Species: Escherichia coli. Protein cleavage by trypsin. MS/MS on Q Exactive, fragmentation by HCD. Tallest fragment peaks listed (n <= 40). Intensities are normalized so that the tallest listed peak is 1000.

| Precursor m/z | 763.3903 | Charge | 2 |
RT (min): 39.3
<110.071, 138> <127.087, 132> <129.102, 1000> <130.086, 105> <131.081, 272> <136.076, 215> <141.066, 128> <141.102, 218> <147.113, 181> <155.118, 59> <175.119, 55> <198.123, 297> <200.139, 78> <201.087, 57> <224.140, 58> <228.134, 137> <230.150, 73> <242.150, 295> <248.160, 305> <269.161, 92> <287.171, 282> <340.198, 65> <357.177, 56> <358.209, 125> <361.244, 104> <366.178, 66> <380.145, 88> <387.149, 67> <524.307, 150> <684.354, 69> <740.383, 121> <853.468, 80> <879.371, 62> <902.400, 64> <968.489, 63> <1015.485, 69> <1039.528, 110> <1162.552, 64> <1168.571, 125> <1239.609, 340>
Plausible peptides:
1. (cam)-TKAEADISEYITK: high, 90%
Formula: C66H108N16O25
Calculated monoisotopic mass: 1524.7672 Da
Share of listed intensity explained: 69%
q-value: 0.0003
Protein match: Protein GnsB (gnsB, P77695)
Protein's organism: Escherichia coli
Measured neutral mass: 1524.766 Da
Residues whose order the peaks leave open: S8-E9
Matched peaks: 129.102 = y1-H2O | 130.086 = y1-NH3 | 131.081 = a1 | 136.076 = imm(Y) | 147.113 = y1 | 200.139 = internal KA | 201.087 = internal AE | 230.150 = y2-H2O | 248.160 = y2 | 269.161 = b2-H2O | 287.171 = b2 | 340.198 = b3-H2O | 358.209 = b3 | 361.244 = y3 | 380.145 = internal SEY | 387.149 = internal AEAD | 524.307 = y4 | 684.354 = y12^2 | 740.383 = y6 | 853.468 = y7 | 968.489 = y8 | 1039.528 = y9 | 1168.571 = y10 | 1239.609 = y11